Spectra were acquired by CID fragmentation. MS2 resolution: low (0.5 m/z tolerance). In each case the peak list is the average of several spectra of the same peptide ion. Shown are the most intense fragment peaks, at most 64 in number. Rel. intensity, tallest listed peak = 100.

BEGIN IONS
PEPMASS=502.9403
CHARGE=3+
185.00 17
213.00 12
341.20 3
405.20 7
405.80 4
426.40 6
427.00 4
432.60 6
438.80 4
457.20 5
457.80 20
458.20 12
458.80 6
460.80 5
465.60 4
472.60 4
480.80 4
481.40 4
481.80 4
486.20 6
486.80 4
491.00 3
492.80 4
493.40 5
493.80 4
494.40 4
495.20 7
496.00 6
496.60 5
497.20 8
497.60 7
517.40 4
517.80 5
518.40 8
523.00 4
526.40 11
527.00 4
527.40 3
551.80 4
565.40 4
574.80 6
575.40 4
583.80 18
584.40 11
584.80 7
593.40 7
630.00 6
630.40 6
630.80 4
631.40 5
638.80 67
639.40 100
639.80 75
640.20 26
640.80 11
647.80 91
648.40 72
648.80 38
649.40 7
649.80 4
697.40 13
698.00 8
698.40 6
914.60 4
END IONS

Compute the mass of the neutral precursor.
Subtract 1.00728 from the m/z and multiply the result by 3: 1505.799 Da.

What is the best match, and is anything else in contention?
LVQDHPWLLTER 0.99

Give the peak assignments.
185.00: a2 | 213.00: b2 | 341.20: b3 | 405.20: y3 | 438.80: b7(2+) | 457.80: y7(2+) | 518.40: y4 | 526.40: y8(2+) | 583.80: y9(2+) | 647.80: y10(2+) | 697.40: y11(2+) | 914.60: y7

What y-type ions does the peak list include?
y3, y4, y7, y8, y9, y10 and y11.

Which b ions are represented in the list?
b2, b3 and b7.

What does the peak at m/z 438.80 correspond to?
Assignment for m/z 438.80: b7(2+), i.e. the first 7 residues (LVQDHPW), charge 2+.